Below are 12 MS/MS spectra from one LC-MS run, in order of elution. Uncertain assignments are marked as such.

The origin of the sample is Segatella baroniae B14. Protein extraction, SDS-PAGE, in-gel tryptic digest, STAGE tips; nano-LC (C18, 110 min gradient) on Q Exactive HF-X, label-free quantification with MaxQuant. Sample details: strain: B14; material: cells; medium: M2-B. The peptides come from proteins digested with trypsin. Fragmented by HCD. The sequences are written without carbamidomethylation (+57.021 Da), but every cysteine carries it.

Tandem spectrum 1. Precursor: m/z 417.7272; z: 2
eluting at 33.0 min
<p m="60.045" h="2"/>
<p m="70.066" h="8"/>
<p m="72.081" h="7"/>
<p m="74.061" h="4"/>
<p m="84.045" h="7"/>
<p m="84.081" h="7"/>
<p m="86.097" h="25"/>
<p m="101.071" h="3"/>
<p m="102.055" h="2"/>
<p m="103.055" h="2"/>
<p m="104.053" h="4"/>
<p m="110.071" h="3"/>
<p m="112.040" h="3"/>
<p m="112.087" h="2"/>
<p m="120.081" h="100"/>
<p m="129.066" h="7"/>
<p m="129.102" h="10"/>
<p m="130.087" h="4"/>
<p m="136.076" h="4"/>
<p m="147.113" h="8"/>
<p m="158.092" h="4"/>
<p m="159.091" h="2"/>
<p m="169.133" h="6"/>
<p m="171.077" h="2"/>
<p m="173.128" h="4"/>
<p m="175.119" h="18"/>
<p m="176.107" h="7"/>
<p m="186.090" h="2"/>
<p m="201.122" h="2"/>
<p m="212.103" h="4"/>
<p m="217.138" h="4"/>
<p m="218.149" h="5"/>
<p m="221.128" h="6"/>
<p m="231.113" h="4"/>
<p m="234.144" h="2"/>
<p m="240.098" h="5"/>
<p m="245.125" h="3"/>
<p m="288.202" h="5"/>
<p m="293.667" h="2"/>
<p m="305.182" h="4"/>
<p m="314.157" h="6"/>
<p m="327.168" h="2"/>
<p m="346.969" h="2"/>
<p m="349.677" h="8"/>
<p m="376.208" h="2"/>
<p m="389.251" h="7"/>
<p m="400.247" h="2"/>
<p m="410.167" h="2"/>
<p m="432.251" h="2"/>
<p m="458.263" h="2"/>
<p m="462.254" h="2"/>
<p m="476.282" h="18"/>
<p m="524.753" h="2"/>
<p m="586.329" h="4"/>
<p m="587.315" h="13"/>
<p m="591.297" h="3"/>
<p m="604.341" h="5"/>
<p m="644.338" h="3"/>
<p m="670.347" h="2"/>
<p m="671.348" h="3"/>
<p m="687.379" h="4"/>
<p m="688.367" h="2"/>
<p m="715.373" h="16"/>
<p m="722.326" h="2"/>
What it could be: unassigned

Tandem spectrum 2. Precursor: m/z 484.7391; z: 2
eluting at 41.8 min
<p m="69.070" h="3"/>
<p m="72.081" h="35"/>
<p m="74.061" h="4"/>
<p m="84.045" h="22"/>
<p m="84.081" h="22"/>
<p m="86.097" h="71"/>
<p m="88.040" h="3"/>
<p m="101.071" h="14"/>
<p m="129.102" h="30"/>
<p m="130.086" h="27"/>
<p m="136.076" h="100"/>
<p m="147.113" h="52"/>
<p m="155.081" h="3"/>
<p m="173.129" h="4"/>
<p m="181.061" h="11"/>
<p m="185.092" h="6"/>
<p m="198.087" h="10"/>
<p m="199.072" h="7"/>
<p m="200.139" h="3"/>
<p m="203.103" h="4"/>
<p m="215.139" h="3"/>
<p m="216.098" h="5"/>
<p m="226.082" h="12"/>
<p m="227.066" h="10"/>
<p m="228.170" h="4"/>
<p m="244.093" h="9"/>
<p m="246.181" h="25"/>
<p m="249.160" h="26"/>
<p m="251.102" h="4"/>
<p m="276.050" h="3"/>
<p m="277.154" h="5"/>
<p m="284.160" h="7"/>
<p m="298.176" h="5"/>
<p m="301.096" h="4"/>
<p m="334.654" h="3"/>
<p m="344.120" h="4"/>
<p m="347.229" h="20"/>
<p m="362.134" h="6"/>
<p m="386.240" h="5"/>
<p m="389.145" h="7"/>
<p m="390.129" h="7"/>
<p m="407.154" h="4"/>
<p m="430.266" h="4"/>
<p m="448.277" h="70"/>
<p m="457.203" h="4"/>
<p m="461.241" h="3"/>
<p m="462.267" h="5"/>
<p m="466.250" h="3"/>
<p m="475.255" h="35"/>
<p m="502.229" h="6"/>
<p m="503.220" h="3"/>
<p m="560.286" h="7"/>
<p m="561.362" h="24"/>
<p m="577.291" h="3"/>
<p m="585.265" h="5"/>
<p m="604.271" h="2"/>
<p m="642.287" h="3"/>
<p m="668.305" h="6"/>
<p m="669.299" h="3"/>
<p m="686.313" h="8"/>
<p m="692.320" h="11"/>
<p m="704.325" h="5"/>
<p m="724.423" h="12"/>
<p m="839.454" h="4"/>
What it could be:
* YLDDISSR [30%]
Peak annotations: y4+ = 462.267; y5+ = 577.291; y6+ = 692.320; b2+ = 277.154; a2+ = 249.160; Imm-L/I = 86.097; Imm-D = 88.040; Imm-Y = 136.076
Likely co-fragmented peptide: QDYITTVK, 2+, precursor 484.26. Ions: y1+ = 147.113; b2+ = 244.093; y2+ = 246.181; y3+ = 347.229; b3+ = 407.154; y4+ = 448.277; y5+ = 561.362; y6+ = 724.423; y7+ = 839.454

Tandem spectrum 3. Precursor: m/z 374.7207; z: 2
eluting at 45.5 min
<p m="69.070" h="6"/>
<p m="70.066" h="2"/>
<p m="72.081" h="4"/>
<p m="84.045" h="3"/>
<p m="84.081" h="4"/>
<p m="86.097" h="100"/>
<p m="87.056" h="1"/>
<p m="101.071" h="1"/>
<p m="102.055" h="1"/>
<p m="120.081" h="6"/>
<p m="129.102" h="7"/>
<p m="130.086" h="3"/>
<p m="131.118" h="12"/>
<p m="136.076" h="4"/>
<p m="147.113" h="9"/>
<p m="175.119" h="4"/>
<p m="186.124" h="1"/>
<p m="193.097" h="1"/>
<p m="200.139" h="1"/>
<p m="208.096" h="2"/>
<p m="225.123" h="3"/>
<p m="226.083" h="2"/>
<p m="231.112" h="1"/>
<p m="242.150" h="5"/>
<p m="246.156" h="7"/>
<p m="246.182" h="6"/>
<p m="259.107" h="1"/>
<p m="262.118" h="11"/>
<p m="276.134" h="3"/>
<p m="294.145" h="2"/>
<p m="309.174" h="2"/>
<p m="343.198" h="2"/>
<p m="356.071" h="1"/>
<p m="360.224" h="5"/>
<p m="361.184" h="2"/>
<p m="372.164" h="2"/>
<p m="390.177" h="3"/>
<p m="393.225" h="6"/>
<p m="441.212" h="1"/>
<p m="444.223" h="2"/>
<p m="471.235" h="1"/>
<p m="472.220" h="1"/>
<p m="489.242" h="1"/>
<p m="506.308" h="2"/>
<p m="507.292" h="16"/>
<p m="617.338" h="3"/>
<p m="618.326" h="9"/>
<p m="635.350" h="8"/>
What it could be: no reliable match

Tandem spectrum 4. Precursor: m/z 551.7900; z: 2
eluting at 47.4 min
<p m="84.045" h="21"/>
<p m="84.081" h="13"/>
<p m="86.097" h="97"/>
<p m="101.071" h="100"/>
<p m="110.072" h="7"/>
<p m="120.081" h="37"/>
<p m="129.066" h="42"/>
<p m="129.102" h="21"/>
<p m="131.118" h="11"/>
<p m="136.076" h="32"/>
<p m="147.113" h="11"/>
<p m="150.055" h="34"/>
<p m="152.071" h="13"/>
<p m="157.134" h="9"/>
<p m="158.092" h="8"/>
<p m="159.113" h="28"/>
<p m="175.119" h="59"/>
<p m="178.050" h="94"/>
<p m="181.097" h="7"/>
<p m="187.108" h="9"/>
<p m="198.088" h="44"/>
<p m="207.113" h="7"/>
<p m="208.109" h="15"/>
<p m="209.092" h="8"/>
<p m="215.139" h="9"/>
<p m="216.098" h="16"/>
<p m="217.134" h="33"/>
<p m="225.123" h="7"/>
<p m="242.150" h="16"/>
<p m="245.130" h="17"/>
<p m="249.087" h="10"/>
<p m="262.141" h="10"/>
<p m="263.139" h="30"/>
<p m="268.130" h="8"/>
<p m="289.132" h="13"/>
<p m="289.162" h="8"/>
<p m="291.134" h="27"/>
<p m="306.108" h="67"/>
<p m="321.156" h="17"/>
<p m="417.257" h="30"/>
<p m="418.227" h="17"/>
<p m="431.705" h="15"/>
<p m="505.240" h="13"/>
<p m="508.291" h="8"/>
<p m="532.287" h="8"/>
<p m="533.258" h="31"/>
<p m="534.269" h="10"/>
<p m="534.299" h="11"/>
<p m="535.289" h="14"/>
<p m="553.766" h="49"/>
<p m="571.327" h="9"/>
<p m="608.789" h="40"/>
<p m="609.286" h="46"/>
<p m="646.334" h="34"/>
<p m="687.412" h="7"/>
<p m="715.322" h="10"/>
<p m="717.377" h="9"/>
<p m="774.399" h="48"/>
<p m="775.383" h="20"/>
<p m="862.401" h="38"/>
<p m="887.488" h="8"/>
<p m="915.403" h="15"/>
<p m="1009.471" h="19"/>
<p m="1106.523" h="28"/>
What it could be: no confident match

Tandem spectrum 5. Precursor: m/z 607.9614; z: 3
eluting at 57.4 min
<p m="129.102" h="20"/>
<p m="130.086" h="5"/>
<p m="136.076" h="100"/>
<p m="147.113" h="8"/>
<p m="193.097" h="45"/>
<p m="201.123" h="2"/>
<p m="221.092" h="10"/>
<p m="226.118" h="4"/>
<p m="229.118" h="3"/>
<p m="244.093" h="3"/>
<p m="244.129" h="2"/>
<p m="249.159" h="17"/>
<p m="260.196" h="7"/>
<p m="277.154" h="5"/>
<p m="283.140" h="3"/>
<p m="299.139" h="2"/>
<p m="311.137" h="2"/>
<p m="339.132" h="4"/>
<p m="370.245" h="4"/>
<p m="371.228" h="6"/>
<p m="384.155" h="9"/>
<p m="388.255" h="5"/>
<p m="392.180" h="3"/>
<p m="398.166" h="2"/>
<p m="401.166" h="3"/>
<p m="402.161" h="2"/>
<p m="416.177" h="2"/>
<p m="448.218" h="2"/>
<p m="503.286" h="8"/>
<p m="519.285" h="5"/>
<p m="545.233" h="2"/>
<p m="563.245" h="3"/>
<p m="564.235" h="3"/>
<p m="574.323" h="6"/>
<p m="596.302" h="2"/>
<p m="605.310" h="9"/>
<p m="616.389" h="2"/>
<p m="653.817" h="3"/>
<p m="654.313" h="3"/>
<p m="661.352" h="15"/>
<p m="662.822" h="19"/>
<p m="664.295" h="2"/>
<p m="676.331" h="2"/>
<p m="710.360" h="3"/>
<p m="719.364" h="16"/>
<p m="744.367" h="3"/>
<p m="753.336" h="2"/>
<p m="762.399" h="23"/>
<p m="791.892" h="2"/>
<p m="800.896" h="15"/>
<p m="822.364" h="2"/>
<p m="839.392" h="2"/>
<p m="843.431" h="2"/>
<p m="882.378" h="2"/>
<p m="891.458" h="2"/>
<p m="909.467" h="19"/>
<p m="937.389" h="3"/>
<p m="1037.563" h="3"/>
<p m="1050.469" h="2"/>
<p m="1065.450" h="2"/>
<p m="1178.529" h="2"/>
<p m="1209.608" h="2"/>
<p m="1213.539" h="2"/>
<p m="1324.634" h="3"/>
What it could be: none found

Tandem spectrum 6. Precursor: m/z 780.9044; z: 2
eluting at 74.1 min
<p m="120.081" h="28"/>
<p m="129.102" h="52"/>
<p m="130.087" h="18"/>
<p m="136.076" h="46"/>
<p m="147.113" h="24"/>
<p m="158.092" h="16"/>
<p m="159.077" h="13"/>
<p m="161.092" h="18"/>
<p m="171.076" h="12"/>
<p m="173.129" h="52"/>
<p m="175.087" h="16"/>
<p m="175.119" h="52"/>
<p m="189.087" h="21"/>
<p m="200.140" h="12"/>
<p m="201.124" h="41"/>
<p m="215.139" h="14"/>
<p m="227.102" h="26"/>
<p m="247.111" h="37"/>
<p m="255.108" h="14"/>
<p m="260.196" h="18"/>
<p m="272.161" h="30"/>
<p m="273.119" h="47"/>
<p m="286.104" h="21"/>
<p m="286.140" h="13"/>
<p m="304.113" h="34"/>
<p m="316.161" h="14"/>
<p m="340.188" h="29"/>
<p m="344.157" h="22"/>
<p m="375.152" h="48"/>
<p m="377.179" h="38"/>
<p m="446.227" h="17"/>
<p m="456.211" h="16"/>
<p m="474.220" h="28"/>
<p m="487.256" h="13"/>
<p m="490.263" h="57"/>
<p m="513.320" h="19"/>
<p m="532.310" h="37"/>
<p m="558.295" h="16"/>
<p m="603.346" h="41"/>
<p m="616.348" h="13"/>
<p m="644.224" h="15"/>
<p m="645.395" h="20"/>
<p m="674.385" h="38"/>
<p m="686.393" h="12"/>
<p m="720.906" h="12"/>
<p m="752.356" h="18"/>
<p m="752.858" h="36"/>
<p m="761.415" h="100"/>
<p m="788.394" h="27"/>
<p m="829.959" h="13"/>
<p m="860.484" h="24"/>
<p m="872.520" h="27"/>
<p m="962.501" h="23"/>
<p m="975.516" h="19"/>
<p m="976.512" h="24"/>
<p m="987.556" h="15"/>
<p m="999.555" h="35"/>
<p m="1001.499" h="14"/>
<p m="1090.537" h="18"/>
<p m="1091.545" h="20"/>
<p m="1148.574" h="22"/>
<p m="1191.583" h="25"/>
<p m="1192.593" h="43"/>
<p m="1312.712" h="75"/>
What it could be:
* ELGIFNVGDGDGIVR [80%]
Peak annotations: y1+ = 175.119; y6+ = 616.348; y8+ = 788.394; y10+ = 1001.499; y11+ = 1148.574; y1-NH3+ = 158.092; a2+ = 215.139; a3+ = 272.161; Imm-F = 120.081
Likely co-fragmented peptide: ASNAPELFAKPDIDGGLIGGASLK, 3+, precursor 781.08. Ions: y1+ = 147.113; b2+ = 159.077; y2+ = 260.196; b3+ = 273.119; b4+ = 344.157; y6+ = 532.310; y7+ = 645.395; y10+ = 872.520; y11+ = 987.556; y14+ = 1312.712

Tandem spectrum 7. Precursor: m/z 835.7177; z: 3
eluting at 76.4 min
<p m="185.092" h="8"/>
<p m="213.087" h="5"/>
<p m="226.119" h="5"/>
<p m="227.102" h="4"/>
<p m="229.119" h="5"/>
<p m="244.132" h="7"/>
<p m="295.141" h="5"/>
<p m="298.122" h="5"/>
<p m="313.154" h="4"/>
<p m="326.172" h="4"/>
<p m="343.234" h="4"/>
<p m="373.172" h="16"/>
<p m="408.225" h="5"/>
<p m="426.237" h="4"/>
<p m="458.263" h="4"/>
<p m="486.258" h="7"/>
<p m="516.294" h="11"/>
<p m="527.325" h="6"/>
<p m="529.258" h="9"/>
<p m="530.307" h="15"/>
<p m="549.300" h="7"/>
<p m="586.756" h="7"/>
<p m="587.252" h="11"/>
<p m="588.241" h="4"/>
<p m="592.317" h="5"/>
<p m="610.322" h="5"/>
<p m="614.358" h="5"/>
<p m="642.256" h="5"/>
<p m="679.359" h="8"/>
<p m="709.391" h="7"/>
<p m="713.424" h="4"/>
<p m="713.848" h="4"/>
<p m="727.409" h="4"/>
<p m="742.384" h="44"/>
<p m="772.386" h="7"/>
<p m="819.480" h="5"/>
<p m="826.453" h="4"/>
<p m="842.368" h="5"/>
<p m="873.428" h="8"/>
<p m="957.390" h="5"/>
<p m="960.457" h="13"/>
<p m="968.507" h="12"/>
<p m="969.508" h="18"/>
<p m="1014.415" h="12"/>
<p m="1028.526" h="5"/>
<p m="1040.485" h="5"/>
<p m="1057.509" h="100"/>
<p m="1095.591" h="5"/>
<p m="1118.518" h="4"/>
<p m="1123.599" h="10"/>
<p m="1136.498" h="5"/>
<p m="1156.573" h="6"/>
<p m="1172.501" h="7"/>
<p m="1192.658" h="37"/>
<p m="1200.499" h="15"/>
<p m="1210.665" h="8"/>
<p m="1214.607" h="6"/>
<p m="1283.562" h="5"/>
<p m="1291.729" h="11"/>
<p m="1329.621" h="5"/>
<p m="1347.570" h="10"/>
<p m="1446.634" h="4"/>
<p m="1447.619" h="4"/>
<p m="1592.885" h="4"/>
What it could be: unknown

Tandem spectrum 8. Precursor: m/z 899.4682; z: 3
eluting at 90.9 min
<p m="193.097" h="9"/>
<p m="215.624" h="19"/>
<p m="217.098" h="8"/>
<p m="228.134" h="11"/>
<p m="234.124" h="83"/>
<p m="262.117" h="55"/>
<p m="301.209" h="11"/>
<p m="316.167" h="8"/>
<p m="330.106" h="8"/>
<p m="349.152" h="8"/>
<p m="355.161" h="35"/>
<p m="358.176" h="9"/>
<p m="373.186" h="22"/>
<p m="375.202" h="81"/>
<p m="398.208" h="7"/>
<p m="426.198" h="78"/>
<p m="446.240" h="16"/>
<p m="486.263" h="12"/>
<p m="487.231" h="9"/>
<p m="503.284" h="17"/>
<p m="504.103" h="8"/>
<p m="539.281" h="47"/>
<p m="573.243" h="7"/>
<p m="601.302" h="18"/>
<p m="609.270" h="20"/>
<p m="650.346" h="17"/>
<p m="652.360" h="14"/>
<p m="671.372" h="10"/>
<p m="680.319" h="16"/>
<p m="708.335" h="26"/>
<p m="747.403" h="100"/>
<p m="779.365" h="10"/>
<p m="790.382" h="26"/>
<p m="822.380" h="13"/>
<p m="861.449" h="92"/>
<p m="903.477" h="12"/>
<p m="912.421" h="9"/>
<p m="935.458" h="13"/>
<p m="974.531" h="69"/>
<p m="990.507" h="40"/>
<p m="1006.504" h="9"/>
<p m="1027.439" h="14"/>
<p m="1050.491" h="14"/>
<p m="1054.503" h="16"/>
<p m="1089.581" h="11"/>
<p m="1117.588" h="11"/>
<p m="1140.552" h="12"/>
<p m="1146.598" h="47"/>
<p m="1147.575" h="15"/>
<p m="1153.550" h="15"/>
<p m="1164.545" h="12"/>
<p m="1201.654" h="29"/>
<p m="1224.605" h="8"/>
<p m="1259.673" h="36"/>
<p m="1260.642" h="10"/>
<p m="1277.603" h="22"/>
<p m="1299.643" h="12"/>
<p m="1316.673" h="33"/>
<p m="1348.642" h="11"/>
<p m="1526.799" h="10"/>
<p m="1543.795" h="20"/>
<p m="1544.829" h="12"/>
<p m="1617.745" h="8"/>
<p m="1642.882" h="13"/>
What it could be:
* NFIAPYGYQVNLDNLINPFQLDK [90%]
Calculated monoisotopic mass: 2695.3646 Da | Explained intensity: 55% | Source protein: YARHG domain-containing protein (PBR_0857, D8E0N2) | Protein positions: 84-106 | Taxon: Segatella baroniae
Peak annotations: y4+ = 503.284; y5+ = 650.346; y6+ = 747.403; y7+ = 861.449; y8+ = 974.531; y10+ = 1201.654; y11+ = 1316.673; y13+ = 1543.795; y14+ = 1642.882; b2+ = 262.117; b3+ = 375.202; b4+ = 446.240; b9+ = 1054.503; b10+ = 1153.550; y4-NH3+ = 486.263; y11-NH3+ = 1299.643; y13-NH3+ = 1526.799; b3-NH3+ = 358.176; a2+ = 234.124; QV internal = 228.134; GYQ internal = 349.152; PFQ internal = 373.186; NPFQ internal = 487.231; PFQLD internal = 601.302; PYGYQ internal = 609.270; PYGYQV internal = 708.335

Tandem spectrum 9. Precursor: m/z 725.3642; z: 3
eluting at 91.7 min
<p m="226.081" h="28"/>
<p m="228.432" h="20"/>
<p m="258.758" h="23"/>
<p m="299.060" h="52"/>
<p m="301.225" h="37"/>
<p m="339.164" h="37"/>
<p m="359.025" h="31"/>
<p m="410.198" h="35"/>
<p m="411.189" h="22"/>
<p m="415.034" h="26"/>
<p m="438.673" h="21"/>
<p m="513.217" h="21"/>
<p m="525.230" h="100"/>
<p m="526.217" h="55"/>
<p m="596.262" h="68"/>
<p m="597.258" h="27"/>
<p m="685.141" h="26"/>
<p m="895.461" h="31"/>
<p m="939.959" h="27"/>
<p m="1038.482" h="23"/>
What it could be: no reliable match

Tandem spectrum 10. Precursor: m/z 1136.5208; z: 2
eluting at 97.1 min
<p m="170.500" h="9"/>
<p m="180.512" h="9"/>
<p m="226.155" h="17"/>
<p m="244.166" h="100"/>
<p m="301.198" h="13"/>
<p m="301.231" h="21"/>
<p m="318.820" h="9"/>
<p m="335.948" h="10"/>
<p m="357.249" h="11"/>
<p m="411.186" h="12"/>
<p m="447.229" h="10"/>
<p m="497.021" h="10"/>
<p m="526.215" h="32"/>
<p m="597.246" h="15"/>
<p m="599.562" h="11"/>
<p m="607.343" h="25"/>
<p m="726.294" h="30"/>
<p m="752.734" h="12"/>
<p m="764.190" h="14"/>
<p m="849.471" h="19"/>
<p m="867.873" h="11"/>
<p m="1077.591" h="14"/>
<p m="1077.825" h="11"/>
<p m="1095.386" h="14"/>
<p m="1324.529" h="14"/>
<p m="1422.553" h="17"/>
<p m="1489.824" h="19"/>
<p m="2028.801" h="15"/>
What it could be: not identified

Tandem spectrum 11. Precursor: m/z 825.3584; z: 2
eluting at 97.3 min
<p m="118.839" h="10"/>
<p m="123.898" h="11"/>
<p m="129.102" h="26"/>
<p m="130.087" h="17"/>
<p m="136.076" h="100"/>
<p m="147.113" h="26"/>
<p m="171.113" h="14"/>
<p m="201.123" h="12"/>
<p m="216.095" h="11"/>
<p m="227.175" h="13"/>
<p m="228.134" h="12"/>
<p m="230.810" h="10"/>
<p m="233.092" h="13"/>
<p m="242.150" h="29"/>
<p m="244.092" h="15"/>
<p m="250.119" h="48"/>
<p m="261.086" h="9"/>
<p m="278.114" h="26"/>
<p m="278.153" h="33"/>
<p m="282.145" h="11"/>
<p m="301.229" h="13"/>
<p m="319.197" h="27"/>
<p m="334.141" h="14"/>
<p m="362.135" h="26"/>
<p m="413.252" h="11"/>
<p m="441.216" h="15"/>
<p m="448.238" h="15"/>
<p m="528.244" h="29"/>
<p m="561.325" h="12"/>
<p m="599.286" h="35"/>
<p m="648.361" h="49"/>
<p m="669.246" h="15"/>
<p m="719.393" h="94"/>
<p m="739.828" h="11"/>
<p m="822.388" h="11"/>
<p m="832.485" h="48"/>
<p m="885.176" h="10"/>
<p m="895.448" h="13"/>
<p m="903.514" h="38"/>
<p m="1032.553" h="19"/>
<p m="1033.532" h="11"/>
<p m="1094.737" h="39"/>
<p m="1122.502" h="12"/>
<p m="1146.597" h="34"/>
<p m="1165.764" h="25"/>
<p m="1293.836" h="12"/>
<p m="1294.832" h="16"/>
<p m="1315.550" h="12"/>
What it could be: none found
Part of the spectrum fits: NYSGYETLNTALNEAIASLETAK, 3+, precursor 825.07. Ions: y1+ = 147.113; b2+ = 278.114; y3+ = 319.197; y4+ = 448.238; y5+ = 561.325; y6+ = 648.361; y7+ = 719.393; y9+ = 903.514; y10+ = 1032.553; y11+ = 1146.597

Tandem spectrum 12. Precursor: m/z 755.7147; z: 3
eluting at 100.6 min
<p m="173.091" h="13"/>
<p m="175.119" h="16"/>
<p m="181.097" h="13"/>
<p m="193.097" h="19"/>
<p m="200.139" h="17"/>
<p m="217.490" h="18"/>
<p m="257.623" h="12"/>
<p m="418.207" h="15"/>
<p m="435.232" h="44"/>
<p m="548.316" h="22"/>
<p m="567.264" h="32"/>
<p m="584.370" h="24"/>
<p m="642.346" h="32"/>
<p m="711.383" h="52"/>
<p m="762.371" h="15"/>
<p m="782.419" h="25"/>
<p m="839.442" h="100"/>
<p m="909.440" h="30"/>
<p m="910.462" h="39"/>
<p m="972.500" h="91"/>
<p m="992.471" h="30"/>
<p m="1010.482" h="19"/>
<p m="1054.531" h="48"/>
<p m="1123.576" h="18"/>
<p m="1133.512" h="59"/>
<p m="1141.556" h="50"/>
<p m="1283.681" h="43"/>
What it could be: not identified